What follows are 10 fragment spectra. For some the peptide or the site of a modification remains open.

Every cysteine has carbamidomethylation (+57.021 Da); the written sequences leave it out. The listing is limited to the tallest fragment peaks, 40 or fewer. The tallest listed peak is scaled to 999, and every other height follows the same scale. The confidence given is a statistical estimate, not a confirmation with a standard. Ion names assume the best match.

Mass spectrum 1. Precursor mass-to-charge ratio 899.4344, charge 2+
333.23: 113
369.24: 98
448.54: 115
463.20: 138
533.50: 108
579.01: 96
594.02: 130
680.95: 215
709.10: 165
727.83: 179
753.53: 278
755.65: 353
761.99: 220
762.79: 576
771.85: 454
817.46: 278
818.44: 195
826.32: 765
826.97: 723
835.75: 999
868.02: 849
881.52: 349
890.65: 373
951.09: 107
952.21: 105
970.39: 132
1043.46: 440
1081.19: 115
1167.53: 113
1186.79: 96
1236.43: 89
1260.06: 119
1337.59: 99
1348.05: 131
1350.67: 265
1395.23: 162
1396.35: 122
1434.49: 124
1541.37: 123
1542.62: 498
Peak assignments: 835.75 = y15++, 826.32 = b15++ or y15-H2O++, 1043.46 = y10, 890.65 = precursor-H2O++, 755.65 = b6, 881.52 = b8-H2O, 1350.67 = b12, 761.99 = b14++, 970.39 = b9, 594.02 = y11++, 448.54 = y4, 1186.79 = y11
Top hit: KKPEEE[Methyl]GSAHQDTAEK
Est. probability: 65%
Other contenders: KKPE[Methyl]EEGSAHQDTAEK (10%); KKPEE[Methyl]EGSAHQDTAEK (10%)
Positional isomers that this scan does not fully resolve.
Measured neutral mass: 1796.854 Da

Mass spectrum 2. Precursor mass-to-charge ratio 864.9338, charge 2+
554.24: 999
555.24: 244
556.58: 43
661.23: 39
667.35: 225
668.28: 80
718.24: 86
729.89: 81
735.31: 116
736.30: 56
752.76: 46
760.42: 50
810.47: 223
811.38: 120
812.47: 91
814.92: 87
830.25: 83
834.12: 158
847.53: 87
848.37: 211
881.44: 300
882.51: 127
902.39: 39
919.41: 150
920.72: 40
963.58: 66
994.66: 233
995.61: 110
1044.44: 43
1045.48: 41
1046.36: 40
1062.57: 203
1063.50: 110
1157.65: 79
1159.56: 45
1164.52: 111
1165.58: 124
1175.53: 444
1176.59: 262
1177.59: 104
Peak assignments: 554.24 = y6, 1175.53 = b11, 881.44 = y9, 1176.59 = b11 isotope, 555.24 = y6 isotope, 994.66 = y10, 667.35 = y7, 810.47 = y8, 848.37 = b8, 1062.57 = b10, 919.41 = b9, 882.51 = y9 isotope, 811.38 = y8 isotope, 735.31 = b7, 1164.52 = y12, 995.61 = y10 isotope, 1063.50 = b10 isotope, 718.24 = b7-NH3, 668.28 = y7 isotope, 1157.65 = b11-H2O, 736.30 = b7 isotope, 1044.44 = b10-H2O, 902.39 = b9-NH3
Top hit: NM[Oxidation]DTSAVLAE[Methyl]IPAGPGR
Est. probability: 40%
Other contenders: something unlisted (60%)
Measured neutral mass: 1727.853 Da

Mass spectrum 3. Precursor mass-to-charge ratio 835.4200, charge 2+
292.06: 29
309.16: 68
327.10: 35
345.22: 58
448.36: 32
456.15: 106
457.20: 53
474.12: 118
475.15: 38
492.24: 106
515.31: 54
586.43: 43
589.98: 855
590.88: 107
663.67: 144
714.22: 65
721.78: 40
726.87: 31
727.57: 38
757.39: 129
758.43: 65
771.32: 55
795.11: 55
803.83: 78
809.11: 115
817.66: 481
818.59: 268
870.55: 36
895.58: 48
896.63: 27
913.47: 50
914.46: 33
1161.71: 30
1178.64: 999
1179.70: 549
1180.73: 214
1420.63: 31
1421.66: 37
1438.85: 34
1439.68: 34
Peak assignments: 1178.64 = y12, 589.98 = y12++, 1179.70 = y12 isotope, 663.67 = y13++, 757.39 = y8, 474.12 = b4-H2O, 492.24 = b4, 758.43 = y8 isotope, 515.31 = y5, 913.47 = b8, 586.43 = y6, 1421.66 = b14-NH3, 870.55 = y9, 327.10 = b3-H2O, 1439.68 = b14 isotope, 1438.85 = b14, 914.46 = b8 isotope, 1420.63 = b14-H2O, 1161.71 = y12-NH3
Top hit: [Acetyl]-SNTM[Oxidation]PPNLGNAGLLGR
Est. probability: 80%
Other contenders: something unlisted (20%)
Measured neutral mass: 1668.825 Da

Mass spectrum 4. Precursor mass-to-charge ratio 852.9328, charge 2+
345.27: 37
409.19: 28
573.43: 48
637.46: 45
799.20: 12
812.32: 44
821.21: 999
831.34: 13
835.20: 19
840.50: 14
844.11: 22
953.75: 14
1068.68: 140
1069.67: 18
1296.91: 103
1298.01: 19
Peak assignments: 1068.68 = b9, 1296.91 = b11, 637.46 = y5, 409.19 = y3, 844.11 = precursor-H2O++, 1298.01 = b11 isotope, 1069.67 = b9 isotope, 840.50 = b7, 953.75 = b8
Top hit: [Delta:H(2)C(2)]-RTVQSLEIDLDSM[Oxidation]R
Est. probability: 30%
Other contenders: something unlisted (70%)
Measured neutral mass: 1703.851 Da

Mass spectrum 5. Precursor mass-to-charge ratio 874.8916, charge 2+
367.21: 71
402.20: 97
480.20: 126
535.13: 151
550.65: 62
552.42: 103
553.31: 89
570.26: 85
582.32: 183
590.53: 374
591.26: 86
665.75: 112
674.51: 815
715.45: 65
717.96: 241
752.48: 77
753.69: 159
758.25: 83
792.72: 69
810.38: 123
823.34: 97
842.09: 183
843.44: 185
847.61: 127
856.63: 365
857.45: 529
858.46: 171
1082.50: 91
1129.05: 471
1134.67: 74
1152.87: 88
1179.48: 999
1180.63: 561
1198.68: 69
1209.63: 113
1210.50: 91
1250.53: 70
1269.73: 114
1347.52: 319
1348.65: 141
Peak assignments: 1179.48 = y11, 674.51 = y13++, 1180.63 = y11 isotope, 590.53 = y11++, 1347.52 = y13, 717.96 = y14++, 1348.65 = y13 isotope, 480.20 = y4, 810.38 = y16++, 823.34 = y7, 402.20 = b4, 1082.50 = y10, 591.26 = y5-H2O, 570.26 = b6, 752.48 = y6, 1250.53 = y12
Top hit: ENASPAPGTTAE[Methyl]EAM[Oxidation]SR
Est. probability: 60%
Other contenders: ENASPAPGTTAEE[Methyl]AM[Oxidation]SR (25%)
Positional isomers that this scan does not fully resolve.
Measured neutral mass: 1747.769 Da

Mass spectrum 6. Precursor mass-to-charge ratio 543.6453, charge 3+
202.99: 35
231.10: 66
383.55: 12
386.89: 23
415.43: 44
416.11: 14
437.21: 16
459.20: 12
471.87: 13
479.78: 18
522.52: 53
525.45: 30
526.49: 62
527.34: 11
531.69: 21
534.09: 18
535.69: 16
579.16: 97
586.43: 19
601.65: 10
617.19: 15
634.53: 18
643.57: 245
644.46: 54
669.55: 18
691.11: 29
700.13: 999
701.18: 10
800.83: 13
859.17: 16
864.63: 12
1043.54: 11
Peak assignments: 700.13 = y12++, 643.57 = y11++, 579.16 = y10++, 231.10 = b2, 522.52 = y9++, 415.43 = y7++, 691.11 = y12-H2O++, 386.89 = y6++
Top hit: SE[Methyl]LELTLGKLEQVR
Est. probability: 90%
Chemical formula: C71H125N19O24 | Share of listed intensity explained: 77% | Measured neutral mass: 1627.914 Da

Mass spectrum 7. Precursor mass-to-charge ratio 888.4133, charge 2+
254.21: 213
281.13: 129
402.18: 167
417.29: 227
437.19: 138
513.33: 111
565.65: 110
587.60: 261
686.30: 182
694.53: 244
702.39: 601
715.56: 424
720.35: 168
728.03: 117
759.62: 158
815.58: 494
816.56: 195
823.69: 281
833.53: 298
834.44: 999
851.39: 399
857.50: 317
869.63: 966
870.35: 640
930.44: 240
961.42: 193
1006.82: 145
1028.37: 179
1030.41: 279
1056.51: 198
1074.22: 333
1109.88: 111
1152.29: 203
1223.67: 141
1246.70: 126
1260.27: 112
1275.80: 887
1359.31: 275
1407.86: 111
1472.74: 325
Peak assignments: 1275.80 = y11, 702.39 = y6, 815.58 = y7, 1074.22 = b9, 1472.74 = b13, 587.60 = y5 or y10++, 930.44 = y8, 417.29 = y3, 1056.51 = b9-H2O, 816.56 = y7 isotope, 961.42 = b8, 759.62 = y13++, 1246.70 = b11, 513.33 = y4-NH3
Top hit: [Acetyl]-ESEITDEDIDGILER
Est. probability: 80%
Other contenders: something unlisted (20%)
Measured neutral mass: 1774.812 Da

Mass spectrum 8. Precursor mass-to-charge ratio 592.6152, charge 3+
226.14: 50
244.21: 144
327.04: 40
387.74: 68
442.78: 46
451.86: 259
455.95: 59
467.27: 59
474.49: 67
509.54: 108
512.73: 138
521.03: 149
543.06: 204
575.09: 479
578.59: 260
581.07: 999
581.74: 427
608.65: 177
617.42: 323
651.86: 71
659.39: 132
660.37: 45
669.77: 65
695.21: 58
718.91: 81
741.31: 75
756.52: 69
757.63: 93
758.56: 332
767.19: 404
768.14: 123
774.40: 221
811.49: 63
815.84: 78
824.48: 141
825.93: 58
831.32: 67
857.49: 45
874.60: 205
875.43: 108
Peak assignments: 767.19 = b14++, 617.42 = y11++, 451.86 = y8++, 774.40 = y7, 874.60 = b8, 543.06 = b5, 244.21 = y2, 659.39 = b12++, 875.43 = b8 isotope, 509.54 = y9++, 741.31 = b7-H2O, 756.52 = y7-H2O, 387.74 = y7++, 811.49 = y15++, 442.78 = y8-H2O++
Top hit: [Delta:H(2)C(2)]-KADSDSEDKGEESKPK
Est. probability: 55%
Other contenders: something unlisted (45%)
Measured neutral mass: 1774.824 Da

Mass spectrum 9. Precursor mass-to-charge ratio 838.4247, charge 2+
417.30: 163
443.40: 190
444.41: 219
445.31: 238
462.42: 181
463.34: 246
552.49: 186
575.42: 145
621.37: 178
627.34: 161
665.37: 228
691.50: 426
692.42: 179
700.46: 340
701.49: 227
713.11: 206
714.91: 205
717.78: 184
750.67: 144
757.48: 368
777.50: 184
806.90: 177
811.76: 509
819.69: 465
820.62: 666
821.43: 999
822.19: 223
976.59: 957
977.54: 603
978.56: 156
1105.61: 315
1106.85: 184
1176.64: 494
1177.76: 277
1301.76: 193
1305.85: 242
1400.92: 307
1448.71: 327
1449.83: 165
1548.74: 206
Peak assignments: 976.59 = y8, 977.54 = y8 isotope, 1176.64 = y10, 700.46 = b6, 1448.71 = y12, 1105.61 = y9, 1400.92 = b12, 1177.76 = y10 isotope, 1305.85 = y11, 1301.76 = b11, 621.37 = y5, 1449.83 = y12 isotope, 750.67 = y6
Top hit: KVE[Methyl]EAEPEEFVVEK
Est. probability: 75%
Other contenders: KVEE[Methyl]AEPEEFVVEK (15%)
Positional isomers that this scan does not fully resolve.
Measured neutral mass: 1674.835 Da

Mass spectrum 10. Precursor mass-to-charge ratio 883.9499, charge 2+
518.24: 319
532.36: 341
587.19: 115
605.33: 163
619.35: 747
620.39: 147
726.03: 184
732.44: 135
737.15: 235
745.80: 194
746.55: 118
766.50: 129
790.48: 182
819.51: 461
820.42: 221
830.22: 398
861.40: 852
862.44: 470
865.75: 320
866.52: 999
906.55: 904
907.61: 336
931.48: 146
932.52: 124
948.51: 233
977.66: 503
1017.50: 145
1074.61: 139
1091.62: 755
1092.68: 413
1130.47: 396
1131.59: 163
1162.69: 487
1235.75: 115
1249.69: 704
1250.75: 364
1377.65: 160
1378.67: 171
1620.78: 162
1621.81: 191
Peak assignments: 906.55 = y9, 861.40 = b8, 1091.62 = y11, 619.35 = y6, 1249.69 = y13, 977.66 = y10, 1162.69 = y12, 862.44 = b8 isotope, 819.51 = y8, 1092.68 = y11 isotope, 1250.75 = y13 isotope, 532.36 = y5, 907.61 = y9 isotope, 518.24 = b4, 737.15 = y15-H2O++, 948.51 = b9, 820.42 = y8 isotope, 745.80 = y15++, 1621.81 = b16 isotope, 790.48 = b7, 1378.67 = y14 isotope, 605.33 = b5, 1620.78 = b16, 1377.65 = y14, 620.39 = y6 isotope, 931.48 = b9-NH3, 1017.50 = b10-H2O, 1074.61 = y11-NH3, 732.44 = y7, 1235.75 = b12, 587.19 = b5-H2O
Top hit: [Delta:H(2)C(2)]-YSLQSANASSLSSGQLK
Est. probability: 80%
Other contenders: something unlisted (20%)
Measured neutral mass: 1765.885 Da

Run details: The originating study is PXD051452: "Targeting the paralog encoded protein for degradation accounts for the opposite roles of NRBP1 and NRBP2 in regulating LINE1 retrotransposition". Sampled organism(s): Homo sapiens. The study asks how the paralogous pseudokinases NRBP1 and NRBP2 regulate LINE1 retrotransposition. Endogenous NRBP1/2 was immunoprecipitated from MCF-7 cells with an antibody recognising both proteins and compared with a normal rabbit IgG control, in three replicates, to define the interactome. The peptides come from proteins digested with trypsin. MS2 resolution: low (0.5 m/z tolerance).